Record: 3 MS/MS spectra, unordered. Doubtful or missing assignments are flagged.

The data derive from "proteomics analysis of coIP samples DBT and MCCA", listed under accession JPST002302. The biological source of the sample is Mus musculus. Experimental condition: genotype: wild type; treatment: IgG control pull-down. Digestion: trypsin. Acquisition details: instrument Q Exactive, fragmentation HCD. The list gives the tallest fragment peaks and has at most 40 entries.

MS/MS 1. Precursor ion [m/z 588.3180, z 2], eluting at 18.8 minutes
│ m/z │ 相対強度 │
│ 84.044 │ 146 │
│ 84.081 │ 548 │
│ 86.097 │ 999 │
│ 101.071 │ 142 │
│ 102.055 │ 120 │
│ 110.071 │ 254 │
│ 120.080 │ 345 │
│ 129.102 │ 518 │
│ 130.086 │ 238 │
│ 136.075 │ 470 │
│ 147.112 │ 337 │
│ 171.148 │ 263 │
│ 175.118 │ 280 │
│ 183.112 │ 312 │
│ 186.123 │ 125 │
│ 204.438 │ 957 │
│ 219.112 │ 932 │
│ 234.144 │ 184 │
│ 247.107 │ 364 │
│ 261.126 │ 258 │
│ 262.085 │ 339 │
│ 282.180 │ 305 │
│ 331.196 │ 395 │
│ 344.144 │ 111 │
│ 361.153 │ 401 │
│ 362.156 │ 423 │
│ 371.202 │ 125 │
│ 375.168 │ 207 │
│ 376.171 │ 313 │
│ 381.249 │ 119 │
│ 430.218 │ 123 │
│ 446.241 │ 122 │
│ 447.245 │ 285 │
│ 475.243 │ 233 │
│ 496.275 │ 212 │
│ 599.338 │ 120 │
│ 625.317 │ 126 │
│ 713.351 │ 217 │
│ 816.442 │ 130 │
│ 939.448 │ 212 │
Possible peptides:
- [+26.0157]-GYLDKLEPSK	strong
Mods: an acetaldehyde adduct on the N-terminus | Order not fixed by the main ion series: D4-E7
Fragment matches: {"b1": 84.044, "immonium K-NH3": 84.081, "immonium L/I": 86.097, "immonium E": 102.055, "y1-H2O": 129.102, "y1-NH3": 130.086, "immonium Y": 136.075, "y1": 147.112, "a2": 219.112, "y2": 234.144, "b2": 247.107, "y3": 331.196, "y7": 816.442}

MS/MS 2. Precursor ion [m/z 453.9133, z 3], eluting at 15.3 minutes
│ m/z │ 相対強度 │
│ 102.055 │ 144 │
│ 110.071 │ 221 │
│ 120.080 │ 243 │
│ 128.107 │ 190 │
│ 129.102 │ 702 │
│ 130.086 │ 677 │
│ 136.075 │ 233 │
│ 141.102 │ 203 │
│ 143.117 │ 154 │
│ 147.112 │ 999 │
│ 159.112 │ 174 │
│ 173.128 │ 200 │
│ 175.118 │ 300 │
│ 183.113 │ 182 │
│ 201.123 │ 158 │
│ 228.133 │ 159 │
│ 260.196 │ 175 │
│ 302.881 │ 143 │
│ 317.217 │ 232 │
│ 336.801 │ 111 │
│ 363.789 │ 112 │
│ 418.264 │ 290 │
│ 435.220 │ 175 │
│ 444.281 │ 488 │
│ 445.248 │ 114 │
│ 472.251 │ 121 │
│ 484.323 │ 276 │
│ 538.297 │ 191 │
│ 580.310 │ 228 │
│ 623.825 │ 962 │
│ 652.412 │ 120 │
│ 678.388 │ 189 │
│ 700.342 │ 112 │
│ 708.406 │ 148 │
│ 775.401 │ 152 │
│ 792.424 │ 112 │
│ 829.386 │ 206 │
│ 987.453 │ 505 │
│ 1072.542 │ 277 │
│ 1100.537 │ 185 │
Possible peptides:
- ISVREPMQ[+0.9840]TGIK	strong
Mods: deamidation on Q8 | Chemical formula: C58H102N16O19S | Order not fixed by the main ion series: V3-E5, P6-Q8
Fragment matches: {"immonium E": 102.055, "y1-H2O": 129.102, "y1-NH3": 130.086, "y1": 147.112, "y3++": 159.112, "a2": 173.128, "b2-H2O": 183.113, "b2": 201.123, "y2": 260.196, "y3": 317.217, "y4": 418.264, "internal-SVRE": 472.251, "y10++": 580.310, "y11++": 623.825, "y7": 775.401, "a10": 1072.542, "b10": 1100.537}

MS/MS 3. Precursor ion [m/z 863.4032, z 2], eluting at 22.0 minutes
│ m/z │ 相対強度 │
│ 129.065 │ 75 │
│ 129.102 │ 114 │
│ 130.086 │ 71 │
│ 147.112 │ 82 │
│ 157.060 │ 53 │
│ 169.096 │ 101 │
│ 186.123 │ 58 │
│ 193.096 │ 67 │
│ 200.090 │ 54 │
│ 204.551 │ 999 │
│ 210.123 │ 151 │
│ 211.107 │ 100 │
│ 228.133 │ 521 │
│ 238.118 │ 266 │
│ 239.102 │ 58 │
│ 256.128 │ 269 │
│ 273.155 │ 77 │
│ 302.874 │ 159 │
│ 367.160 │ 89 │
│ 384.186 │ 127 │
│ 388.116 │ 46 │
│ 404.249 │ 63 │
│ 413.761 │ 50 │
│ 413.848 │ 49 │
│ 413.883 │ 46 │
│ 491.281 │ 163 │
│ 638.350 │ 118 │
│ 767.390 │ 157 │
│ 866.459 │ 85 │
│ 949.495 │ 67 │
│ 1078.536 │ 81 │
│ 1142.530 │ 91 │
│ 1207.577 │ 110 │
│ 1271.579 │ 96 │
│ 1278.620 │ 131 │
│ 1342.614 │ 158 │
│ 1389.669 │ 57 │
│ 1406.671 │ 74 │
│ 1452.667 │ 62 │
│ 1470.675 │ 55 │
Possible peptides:
- [+42.0106]-NVQAEEM[+15.9949]VEFSSGLK	moderate
Fragment matches: {"a1": 129.065, "y1-H2O": 129.102, "y1-NH3": 130.086, "y1": 147.112, "b1": 157.060, "a2": 228.133, "b2-H2O": 238.118, "b2-NH3": 239.102, "b2": 256.128, "b3-NH3": 367.160, "b3": 384.186, "y4": 404.249, "y5": 491.281, "y6": 638.350, "y7": 767.390, "y8": 866.459, "y9-CH4SO": 949.495, "y10-CH4SO": 1078.536, "y10": 1142.530, "y11-CH4SO": 1207.577, "y11": 1271.579, "y12-CH4SO": 1278.620, "y12": 1342.614, "y13-CH4SO": 1406.671, "y13-H2O": 1452.667, "y13": 1470.675}